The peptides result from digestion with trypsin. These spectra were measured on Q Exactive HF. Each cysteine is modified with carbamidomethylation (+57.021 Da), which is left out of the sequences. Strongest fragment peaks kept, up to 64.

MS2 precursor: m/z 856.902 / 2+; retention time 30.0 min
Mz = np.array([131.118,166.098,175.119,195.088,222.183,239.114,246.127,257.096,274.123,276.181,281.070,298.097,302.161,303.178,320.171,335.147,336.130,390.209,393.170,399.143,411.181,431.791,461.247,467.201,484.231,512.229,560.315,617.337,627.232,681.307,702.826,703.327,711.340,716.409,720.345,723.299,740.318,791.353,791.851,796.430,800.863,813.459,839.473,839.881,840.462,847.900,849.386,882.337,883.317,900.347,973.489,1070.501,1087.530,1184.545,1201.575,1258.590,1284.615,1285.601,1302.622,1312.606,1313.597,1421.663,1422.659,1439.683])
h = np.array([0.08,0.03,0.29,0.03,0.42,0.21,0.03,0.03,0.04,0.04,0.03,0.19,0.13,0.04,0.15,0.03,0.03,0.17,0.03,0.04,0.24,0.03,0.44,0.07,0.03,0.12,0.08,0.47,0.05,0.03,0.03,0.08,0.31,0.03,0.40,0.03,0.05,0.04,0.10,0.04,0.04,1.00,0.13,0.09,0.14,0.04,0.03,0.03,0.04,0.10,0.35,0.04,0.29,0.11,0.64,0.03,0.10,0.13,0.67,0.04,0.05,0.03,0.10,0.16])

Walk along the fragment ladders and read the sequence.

Precursor neutral mass is 1711.789 Da (m/z 856.902, charge state 2+).

Starting from water plus a proton (19.018), the y series reads from the C-terminus:
y1 175.119: +156.101 = R
y2 303.178: +128.059 = Q
y3 390.209: +87.031 = S
y4 461.247: +71.038 = A
y5 560.315: +99.068 = V
y6 617.337: +57.022 = G
y7 716.409: +99.072 = V
y8 813.459: +97.050 = P
y9 973.489: +160.030 = C(+57.02)
y10 1087.530: +114.041 = N
y11 1201.575: +114.045 = N
y12 1302.622: +101.047 = T
y13 1439.683: +137.061 = H
Going from the last y ion to the whole peptide (MH+): 273.11 = a gap that fits C(+57.02) + L/I, or S + W (order open)

b ions: N-terminus first, starting mass one proton (1.007):
b2 274.123: +273.116 = a gap that fits C(+57.02) + L/I, or S + W (order open)
b3 411.181: +137.058 = H
b4 512.229: +101.048 = T
b6 740.318: +228.089 = a gap that fits M + P, or N + N (order open)
b7 900.347: +160.029 = C(+57.02)

Reading, N- to C-terminus: [273.116 Da]HTNNCPVGVASQR (unresolved stretches are given as masses).

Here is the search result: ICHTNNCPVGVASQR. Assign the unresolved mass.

273.116 = IC[Carbamidomethyl] (calculated 273.115)
Calculated mass 1711.788 Da; observed 1711.789 Da.

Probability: 99%
Annotated peaks:
175.119,y1
239.114,HT internal
246.127,a2
274.123,b2
298.097,CH internal
303.178,y2
390.209,y3
393.170,b3-H2O
399.143,CHT internal
411.181,b3
461.247,y4
467.201,HTNN internal
484.231,a4
512.229,b4
560.315,y5
617.337,y6
711.340,y13-H2O++
716.409,y7
720.345,y13++
740.318,b6
791.353,y14-H2O++
791.851,y14-NH3++
796.430,y8-NH3
813.459,y8
847.900,precursor-H2O++
882.337,b7-H2O
883.317,b7-NH3
900.347,b7
973.489,y9
1070.501,y10-NH3
1087.530,y10
1184.545,y11-NH3
1201.575,y11
1284.615,y12-H2O
1285.601,y12-NH3
1302.622,y12
1421.663,y13-H2O
1422.659,y13-NH3
1439.683,y13